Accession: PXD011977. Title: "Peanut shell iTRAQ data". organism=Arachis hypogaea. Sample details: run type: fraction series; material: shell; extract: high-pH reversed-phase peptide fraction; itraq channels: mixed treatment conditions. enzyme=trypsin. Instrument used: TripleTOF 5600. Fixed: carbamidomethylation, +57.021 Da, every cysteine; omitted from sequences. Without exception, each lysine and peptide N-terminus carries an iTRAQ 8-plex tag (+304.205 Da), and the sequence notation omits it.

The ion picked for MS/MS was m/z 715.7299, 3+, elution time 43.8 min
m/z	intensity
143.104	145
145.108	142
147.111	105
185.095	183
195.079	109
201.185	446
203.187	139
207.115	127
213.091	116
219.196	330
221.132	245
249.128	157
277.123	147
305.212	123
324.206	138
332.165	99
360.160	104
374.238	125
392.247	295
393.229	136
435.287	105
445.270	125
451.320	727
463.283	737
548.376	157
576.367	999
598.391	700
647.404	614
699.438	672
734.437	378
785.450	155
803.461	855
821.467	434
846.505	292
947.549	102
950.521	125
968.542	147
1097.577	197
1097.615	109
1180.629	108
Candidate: SALASSFETTFTFK
Confidence in the match: 0.99
Close rivals: none
Modified residues: only the fixed ones; Theoretical neutral mass: 2144.1615 Da; Error: +3.0 ppm; Bonds covered: 13 of 13; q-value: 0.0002
Assignments:
143.104	145	unassigned
145.108	142	unassigned
147.111	105	unassigned
185.095	183	unassigned
195.079	109	unassigned
201.185	446	unassigned
203.187	139	unassigned
207.115	127	unassigned
213.091	116	unassigned
219.196	330	unassigned
221.132	245	unassigned
249.128	157	unassigned
277.123	147	unassigned
305.212	123	cleaved tag
324.206	138	unassigned
332.165	99	unassigned
360.160	104	unassigned
374.238	125	unassigned
392.247	295	b1
393.229	136	unassigned
435.287	105	a2
445.270	125	b2-H2O
451.320	727	y1
463.283	737	b2
548.376	157	a3
576.367	999	b3
598.391	700	y2
647.404	614	b4
699.438	672	y3
734.437	378	b5
785.450	155	unassigned
803.461	855	b6-H2O
821.467	434	b6
846.505	292	y4
947.549	102	y5
950.521	125	b7-H2O
968.542	147	b7
1097.577	197	b8
1097.615	109	unassigned
1180.629	108	b9-H2O